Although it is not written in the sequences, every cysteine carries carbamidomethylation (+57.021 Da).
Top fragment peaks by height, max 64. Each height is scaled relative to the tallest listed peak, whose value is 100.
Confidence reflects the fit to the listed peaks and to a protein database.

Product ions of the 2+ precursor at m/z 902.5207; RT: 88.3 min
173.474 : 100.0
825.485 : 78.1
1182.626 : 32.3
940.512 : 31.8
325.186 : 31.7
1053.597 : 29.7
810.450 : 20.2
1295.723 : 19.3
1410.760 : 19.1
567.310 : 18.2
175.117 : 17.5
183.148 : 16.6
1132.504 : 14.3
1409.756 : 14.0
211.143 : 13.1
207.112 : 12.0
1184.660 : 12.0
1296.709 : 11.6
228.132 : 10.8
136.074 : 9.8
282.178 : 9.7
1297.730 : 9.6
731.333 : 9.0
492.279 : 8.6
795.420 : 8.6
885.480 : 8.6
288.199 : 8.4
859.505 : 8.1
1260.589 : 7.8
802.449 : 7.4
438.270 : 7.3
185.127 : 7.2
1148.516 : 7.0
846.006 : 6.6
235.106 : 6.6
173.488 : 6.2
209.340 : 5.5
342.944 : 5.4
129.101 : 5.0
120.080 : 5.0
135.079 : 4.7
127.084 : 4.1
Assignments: 175.12 -> y1, 825.49 -> y7, 940.51 -> y8, 1053.60 -> y9, 1182.63 -> y10, 1295.72 -> y11, 1409.76 -> y12, 810.45 -> y14^2, 185.13 -> b2, 282.18 -> b3, 492.28 -> b5-NH3, 183.15 -> internal PL-CO, 211.14 -> internal PL, 228.13 -> internal LN, 325.19 -> internal PLN, 438.27 -> internal PLNL, 567.31 -> internal PLNLE, 1410.76 -> y12 13C
Proposed sequence: LAPLNLEIDPNIQVVR
How sure: almost certain
Lower-ranked matches: none
Modified residues: none | Calculated monoisotopic mass: 1803.0254 Da | Precursor mass error: +0.8 ppm | Bonds covered: 9 of 15 | Cleavage: one end was not made by the enzyme

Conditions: In terms of species, the sample is from Labeo rohita. Recorded for this sample: material: intestine tissue; treatment: vehicle (PBS injection); time: 48 hours post infection. The protease here was trypsin. Fragmentation by HCD; spectra measured on Orbitrap Fusion.